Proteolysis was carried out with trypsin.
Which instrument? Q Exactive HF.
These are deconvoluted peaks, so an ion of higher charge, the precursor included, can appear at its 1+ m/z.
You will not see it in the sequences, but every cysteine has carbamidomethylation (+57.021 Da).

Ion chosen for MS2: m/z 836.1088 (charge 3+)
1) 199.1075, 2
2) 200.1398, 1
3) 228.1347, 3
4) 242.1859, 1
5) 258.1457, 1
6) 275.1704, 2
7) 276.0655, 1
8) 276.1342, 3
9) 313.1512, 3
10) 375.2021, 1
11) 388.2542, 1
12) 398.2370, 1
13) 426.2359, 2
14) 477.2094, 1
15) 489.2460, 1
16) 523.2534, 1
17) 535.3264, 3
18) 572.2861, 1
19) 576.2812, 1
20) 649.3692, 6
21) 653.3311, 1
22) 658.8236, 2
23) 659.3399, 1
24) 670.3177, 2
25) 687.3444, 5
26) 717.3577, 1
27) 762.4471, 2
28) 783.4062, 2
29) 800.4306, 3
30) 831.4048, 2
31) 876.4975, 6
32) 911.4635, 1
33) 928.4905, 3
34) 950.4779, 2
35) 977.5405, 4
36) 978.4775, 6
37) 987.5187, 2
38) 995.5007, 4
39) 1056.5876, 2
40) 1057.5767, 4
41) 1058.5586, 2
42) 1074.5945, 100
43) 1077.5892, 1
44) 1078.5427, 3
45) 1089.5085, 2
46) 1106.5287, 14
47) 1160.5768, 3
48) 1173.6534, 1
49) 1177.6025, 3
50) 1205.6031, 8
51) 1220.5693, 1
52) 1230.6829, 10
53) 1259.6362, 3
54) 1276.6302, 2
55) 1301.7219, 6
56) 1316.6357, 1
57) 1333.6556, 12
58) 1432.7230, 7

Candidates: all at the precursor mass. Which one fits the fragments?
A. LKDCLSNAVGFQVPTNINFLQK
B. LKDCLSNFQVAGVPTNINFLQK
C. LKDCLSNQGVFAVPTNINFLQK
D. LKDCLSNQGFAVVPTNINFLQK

The answer is B. Matched b and y ions stand at 16 for A, 20 for B, 14 for C and 14 for D.

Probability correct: 99%
Annotated peaks: 275.1704 y2, 388.2542 y3, 535.3264 y4, 649.3692 y5, 762.4471 y6, 876.4975 y7, 977.5405 y8, 1074.5945 y9, 1173.6534 y10, 1230.6829 y11, 1301.7219 y12, 242.1859 b2, 717.3577 b6, 831.4048 b7, 978.4775 b8, 1106.5287 b9, 1205.6031 b10, 1276.6302 b11, 1333.6556 b12, 1432.7230 b13, 258.1457 y2-17, 1056.5876 y9-18, 1057.5767 y9-17, 1089.5085 b9-17, 1316.6357 b12-17, 658.8236 b12-17^2+, 950.4779 a8, 1177.6025 a10, 199.1075 PT internal, 200.1398 QV-28 internal, 228.1347 QV internal, 276.0655 DC internal, 276.1342 FQ internal, 313.1512 PTN internal, 375.2021 FQV internal, 426.2359 PTNI internal, 477.2094 SNFQ internal, 489.2460 NFQV internal, 687.3444 PTNINF internal